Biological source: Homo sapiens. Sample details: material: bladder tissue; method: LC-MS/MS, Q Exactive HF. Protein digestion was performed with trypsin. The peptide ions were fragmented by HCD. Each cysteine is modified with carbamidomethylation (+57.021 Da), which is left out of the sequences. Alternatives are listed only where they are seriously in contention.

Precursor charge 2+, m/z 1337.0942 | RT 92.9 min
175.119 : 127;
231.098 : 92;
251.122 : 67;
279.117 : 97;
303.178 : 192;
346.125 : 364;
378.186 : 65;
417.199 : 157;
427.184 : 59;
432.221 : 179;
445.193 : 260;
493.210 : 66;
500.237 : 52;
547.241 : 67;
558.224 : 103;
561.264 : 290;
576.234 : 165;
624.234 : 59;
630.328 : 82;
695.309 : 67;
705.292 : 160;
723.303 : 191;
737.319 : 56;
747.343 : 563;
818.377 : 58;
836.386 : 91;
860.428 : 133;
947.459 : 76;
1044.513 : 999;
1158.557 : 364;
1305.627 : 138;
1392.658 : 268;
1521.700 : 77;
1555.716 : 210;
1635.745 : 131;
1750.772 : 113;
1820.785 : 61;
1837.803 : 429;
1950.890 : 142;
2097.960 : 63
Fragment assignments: {"y(8)": 1044.513, "y(5)": 747.343, "y(15)": 1837.803, "b(3)": 346.125, "y(9)": 1158.557, "y(4)": 561.264, "y(11)": 1392.658, "b(4)": 445.193, "y(2)": 303.178, "b(6)": 723.303, "y(3)": 432.221, "b(5)": 576.234, "b(6)-H2O": 705.292, "a(4)": 417.199, "y(16)": 1950.890, "y(10)": 1305.627, "y(6)": 860.428, "y(13)": 1635.745, "y(1)": 175.119, "y(14)": 1750.772, "b(5)-H2O": 558.224, "internal-MF": 279.117, "b(2)": 231.098, "b(7)": 836.386, "y(12)": 1521.700, "y(7)": 947.459, "internal-MF-CO": 251.122, "a(6)": 695.309, "internal-DVMF": 493.210, "internal-VMF": 378.186, "y(17)": 2097.960, "y(15)-NH3": 1820.785, "b(4)-H2O": 427.184, "y(13)(2+)": 818.377}
Possible identities:
* TEDVMFISDNESFNPSLWEEQR, confident, 99%
Elemental formula: C116H169N29O42S | Theoretical neutral mass: 2672.1701 Da | Precursor mass error: +1.4 ppm | Intensity explained: 92% | Cleavages seen: 20 of 21 | Protein: Erbin (ERBIN, Q96RT1) | Neutral mass: 2672.174 Da